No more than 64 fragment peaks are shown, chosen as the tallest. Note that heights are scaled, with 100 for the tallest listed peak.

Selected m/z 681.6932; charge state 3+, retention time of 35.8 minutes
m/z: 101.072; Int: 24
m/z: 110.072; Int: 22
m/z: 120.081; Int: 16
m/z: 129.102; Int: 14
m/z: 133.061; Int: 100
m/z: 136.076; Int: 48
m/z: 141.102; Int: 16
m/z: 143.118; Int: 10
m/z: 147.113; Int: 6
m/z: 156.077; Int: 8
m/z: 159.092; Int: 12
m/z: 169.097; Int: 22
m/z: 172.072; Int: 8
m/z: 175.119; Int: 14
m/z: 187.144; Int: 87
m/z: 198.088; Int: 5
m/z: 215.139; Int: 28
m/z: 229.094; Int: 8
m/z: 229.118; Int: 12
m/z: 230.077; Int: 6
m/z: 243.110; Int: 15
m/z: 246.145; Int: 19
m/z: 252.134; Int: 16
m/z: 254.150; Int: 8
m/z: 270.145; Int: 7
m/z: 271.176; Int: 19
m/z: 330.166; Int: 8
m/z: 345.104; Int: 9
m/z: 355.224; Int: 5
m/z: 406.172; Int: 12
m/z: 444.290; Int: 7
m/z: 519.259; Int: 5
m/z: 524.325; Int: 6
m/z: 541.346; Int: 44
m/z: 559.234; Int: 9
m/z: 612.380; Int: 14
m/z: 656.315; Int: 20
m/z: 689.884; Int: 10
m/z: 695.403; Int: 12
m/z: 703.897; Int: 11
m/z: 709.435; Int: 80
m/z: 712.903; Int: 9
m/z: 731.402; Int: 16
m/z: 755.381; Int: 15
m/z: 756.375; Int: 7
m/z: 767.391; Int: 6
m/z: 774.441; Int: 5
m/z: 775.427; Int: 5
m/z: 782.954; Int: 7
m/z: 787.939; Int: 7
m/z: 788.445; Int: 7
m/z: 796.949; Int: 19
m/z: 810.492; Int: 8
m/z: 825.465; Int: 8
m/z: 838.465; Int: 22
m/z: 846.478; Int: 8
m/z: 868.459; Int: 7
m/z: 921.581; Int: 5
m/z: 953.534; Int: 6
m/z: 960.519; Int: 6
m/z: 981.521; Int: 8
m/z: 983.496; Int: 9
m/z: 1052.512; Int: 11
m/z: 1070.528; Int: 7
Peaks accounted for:
175.119,y1
444.290,y4
541.346,y5
271.176,y5++
612.380,y6
709.435,y7
355.224,y7++
810.492,y8
243.110,b2
406.172,b3
519.259,b4
656.315,b5
755.381,b6
868.459,b7
983.496,b8
1070.528,b9
524.325,y5-NH3
1052.512,b9-H2O
101.072,a1
252.134,internal-TPA-H2O
254.150,internal-PGV
270.145,internal-TPA
110.072,Imm-H
136.076,Imm-Y
Sequence: (+57.02)-ANYIHVLDSYTPAPGVLR (prob. 70%)
Measured neutral mass: 2042.058 Da

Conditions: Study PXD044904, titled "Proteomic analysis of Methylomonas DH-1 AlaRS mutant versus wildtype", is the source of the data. The sample comes from Methylomonas sp. Sample conditions: strain: DH-1; material: cells; medium: nitrate mineral salts medium with 20% methane. Digestion protease: trypsin. The measurements used Q Exactive Plus as the mass spectrometer and HCD for fragmentation.